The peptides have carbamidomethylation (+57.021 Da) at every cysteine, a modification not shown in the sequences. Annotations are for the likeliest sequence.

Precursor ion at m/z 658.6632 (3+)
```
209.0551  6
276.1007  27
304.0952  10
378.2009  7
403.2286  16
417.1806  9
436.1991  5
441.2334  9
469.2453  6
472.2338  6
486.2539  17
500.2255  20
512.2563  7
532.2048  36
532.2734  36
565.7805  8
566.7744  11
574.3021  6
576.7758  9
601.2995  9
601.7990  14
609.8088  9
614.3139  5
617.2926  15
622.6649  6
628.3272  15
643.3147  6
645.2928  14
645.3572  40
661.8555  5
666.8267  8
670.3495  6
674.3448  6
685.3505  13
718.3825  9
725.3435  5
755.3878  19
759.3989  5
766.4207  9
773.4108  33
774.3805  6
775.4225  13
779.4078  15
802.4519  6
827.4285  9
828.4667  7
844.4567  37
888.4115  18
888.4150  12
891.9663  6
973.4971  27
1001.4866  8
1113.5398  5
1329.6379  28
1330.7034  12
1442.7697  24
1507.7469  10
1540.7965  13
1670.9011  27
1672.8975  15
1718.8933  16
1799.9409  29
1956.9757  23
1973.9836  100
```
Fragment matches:
y4 403.23
y5 +E 532.27
y6 +I 645.36
y7 +Q 773.41
y8 +A 844.46
y9 +E 973.50
y13 1442.77
y14 2+ +D 779.41
y15 +I 1670.90
y16 +E 1799.94
b2 +(+43.01)-ME 304.10
b3 +I 417.18
b4 +D 532.20
b5 +L 645.29
b7 +KD 888.41
b8 +L 1001.49
b9 2+ +E 565.78
b10 2+ +A 601.30
b11 +Q 1329.64
y6-NH3 628.33
y7-H2O 2+ 378.20
y8-NH3 827.43
y14-NH3 1540.80
y16-NH3 2+ 891.97
b6-H2O 755.39
b7-NH3 2+ 436.20
a2 276.10
a5 617.29
prec 1973.98
internal KDLE 486.25
Call: (+43.01)-MEIDLKDLEAQIEAANK, moderate
Precursor neutral mass: 1972.968 Da

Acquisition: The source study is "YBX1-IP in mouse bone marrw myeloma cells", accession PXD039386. The sample was taken from Mus musculus. Cell lysis, YBX1 immunoprecipitation, SDS-PAGE, in-gel reduction (DTT), alkylation (iodoacetamide) and trypsin digestion, peptide extraction with acetonitrile/formic acid; LC-MS/MS on Q Exactive HF. Experimental condition: material: bone marrow myeloma cells; treatment: immunoprecipitation with anti-YBX1 antibody; extract: YBX1 immunoprecipitate, in-gel trypsin digest. Proteolysis: trypsin. Mass spectrometer Q Exactive HF, fragmentation CID.